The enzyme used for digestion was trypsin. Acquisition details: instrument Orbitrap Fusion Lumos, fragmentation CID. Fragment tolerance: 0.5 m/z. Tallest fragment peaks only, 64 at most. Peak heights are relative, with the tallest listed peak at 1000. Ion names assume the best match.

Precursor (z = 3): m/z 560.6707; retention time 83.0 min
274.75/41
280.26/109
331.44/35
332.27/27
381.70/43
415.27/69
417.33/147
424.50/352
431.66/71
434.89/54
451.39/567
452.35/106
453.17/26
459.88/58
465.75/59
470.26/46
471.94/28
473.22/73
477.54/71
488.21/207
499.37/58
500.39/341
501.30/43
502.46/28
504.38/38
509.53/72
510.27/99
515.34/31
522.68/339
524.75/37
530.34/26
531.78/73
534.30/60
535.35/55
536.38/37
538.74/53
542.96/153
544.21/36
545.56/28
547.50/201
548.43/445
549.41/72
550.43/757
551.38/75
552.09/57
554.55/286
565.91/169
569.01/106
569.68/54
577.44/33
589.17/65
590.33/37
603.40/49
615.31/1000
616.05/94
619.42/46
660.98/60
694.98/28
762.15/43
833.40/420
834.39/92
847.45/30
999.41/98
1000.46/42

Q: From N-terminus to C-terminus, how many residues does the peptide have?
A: 10 residues long.

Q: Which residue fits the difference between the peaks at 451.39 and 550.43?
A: The spacing of 99.04 matches valine (V), whose residue mass is 99.07.

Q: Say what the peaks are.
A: 417.33 (b5++), 424.50 (y5++), 451.39 (y1+), 452.35 (y1+ iso1), 459.88 (y6++), 500.39 (b7-H2O++), 534.30 (a2+), 550.43 (y2+), 551.38 (y2+ iso1), 565.91 (b8++), 615.31 (b9++), 833.40 (b5+), 834.39 (b5+ iso1), 847.45 (y5+), 999.41 (b7-H2O+), 1000.46 (b7-H2O+ iso1)

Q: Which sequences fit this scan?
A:
- (tmtpro)-AWAEAPSLVK(tmtpro), confident

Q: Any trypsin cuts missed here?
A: Zero missed sites.

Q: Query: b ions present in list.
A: b5, b8 and b9.